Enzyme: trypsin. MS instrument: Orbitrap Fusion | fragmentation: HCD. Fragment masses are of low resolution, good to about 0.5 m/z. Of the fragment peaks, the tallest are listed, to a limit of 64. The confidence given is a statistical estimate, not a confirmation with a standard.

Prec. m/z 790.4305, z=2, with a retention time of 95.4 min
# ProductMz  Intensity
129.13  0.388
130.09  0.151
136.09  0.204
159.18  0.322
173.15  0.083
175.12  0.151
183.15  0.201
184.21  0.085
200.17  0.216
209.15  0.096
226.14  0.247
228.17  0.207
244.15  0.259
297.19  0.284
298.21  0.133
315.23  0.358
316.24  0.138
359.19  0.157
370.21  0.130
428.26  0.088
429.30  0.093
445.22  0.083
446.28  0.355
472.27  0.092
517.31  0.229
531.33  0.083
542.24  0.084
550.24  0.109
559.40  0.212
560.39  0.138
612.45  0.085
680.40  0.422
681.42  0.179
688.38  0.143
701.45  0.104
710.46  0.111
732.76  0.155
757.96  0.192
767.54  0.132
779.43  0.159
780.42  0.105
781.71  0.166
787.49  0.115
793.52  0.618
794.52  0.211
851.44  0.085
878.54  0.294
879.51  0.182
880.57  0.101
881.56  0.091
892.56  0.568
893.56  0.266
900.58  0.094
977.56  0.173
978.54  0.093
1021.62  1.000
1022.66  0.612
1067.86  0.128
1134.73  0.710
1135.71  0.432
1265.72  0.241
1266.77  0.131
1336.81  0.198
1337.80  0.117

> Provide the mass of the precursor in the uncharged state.
1578.846 Da = 2 × (m/z − 1.00728).

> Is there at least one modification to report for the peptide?
None to report.

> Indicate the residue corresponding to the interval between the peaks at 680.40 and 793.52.
The gap is 113.12, which matches leucine or isoleucine (L/I), residue mass 113.08.

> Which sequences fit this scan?
DKAMLEVLYATGLR
How sure: 99%
Alternative assignments: none

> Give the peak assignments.
y1 at 175.12, y5 at 517.31, y6 at 680.40, y7 at 793.52, y8 at 892.56, y9 at 1021.62, y10 at 1134.73, y11 at 1265.72, y12 at 1336.81, b2 at 244.15, b3 at 315.23, b5 at 559.40, b6 at 688.38, b7 at 787.49, b8 at 900.58, b2-H2O at 226.14, b3-H2O at 297.19, b4-H2O at 428.26, b5-NH3 at 542.24, a5 at 531.33, b4-NH3 or y4-NH3 at 429.30, y4 or b4 at 446.28, precursor-H2O^2 at 781.71, imm Y at 136.09, y6 isotope at 681.42, y7 isotope at 794.52, y8 isotope at 893.56, y9 isotope at 1022.66, y10 isotope at 1135.71, y11 isotope at 1266.77, y12 isotope at 1337.80